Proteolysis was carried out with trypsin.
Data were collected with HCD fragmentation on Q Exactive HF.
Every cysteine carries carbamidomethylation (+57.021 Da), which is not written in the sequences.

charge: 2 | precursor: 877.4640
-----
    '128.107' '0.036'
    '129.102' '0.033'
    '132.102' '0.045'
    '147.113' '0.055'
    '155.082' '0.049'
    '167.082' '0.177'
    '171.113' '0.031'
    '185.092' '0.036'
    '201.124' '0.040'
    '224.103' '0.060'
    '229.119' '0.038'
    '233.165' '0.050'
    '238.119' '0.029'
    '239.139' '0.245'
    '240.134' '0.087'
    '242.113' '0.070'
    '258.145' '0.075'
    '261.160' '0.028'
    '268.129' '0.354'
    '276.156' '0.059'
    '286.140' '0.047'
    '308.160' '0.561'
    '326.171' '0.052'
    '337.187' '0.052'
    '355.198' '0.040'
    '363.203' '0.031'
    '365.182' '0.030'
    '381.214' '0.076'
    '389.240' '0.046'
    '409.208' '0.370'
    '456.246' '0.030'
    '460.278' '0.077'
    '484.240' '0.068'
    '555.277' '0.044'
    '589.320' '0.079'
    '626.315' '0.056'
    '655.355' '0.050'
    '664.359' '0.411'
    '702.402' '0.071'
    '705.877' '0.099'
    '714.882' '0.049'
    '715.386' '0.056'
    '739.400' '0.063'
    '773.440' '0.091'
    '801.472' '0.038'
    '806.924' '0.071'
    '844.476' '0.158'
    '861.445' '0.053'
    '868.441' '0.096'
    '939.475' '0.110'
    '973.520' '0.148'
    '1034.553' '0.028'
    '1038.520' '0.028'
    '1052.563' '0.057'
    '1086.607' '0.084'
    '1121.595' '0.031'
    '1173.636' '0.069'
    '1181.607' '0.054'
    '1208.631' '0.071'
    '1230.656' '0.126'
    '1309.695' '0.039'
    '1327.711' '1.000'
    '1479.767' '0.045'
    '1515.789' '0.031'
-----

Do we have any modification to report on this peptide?
Yes, it has formylation on the N-terminus.

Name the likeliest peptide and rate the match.
(fo)-IPSTPGSLEAALEALEK
ID confidence: fairly confident

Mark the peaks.
ion	m/z
y13	1327.71
b3-H2O	308.16
y13++	664.36
b4-H2O	409.21
int(PST-H2O)	268.13
b2	239.14
int(PS-H2O)	167.08
y8	844.48
y9	973.52
y12	1230.66
y14-H2O++	705.88
y7	773.44
y10	1086.61
y5	589.32
y4	460.28
y2-H2O	258.15
y16++	806.92
y6	702.40
int(PGS)	242.11
y11	1173.64
int(PGSLE)	484.24
int(PGS-H2O)	224.10
y2	276.16
y14++ M+1	715.39
y1	147.11
b3	326.17
y13-H2O++	655.36
int(PG)	155.08
y14++	714.88
int(PST)	286.14
y3	389.24
int(PGSLEA)	555.28
int(PGSL)	355.20
int(SL)	201.12
y13-H2O	1309.70
int(PS)	185.09
y1-H2O	129.10
y15	1515.79

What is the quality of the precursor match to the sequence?
By calculation the m/z is 877.4645, which means an error of -0.6 ppm.

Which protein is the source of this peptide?
Glutamine synthetase (glnA, P77961), residues 411 to 427.

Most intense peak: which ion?
The ion at m/z 1327.711 is y13, corresponding to the last 13 residues (PGSLEAALEALEK), charge 1+.

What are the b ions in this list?
b2 and b3.